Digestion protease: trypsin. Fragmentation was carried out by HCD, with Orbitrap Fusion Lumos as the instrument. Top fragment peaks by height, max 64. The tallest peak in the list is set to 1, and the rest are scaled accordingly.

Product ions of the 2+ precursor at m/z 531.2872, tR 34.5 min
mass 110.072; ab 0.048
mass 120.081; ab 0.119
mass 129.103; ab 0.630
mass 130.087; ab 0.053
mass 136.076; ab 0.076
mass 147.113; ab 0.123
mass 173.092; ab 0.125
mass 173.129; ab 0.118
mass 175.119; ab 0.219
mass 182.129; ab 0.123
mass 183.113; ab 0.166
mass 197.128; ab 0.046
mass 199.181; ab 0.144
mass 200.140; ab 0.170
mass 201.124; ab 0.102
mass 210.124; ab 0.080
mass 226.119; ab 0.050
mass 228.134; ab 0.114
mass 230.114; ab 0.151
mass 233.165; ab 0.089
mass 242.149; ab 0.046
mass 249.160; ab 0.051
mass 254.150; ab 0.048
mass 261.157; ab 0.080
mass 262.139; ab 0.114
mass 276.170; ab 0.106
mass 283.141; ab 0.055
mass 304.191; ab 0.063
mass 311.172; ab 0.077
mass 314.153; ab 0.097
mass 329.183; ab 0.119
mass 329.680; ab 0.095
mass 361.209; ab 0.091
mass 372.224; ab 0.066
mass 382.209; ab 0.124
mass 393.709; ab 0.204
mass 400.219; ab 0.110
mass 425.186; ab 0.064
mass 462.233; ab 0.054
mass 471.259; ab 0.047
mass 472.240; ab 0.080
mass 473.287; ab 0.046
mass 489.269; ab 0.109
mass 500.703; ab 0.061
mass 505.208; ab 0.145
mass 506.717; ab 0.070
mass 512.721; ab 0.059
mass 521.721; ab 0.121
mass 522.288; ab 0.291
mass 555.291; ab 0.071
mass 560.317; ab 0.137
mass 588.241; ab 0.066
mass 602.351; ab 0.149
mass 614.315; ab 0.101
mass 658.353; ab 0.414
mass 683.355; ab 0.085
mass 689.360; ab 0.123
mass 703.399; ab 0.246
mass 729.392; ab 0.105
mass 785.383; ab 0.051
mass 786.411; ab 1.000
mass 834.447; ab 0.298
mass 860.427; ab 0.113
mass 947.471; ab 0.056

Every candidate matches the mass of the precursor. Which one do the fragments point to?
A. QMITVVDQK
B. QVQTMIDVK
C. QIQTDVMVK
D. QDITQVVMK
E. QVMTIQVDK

Candidate E: QVMTIQVDK. How many b and y ions match? 2 for A, 4 for B, 3 for C, 1 for D and 8 for E.

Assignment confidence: secure, 99%
Annotation: y1 +K at 147.113; y2 +D at 262.139; y3 +V at 361.209; y4 +Q at 489.269; y5 +I at 602.351; y6 +T at 703.399; y7 +M at 834.447; b2 +QV at 228.134; y1-H2O at 129.103; y1-NH3 at 130.087; y4-H2O at 471.259; y4-NH3 at 472.240; b2-H2O at 210.124; b5-H2O at 555.291; b6-H2O at 683.355; a2 at 200.140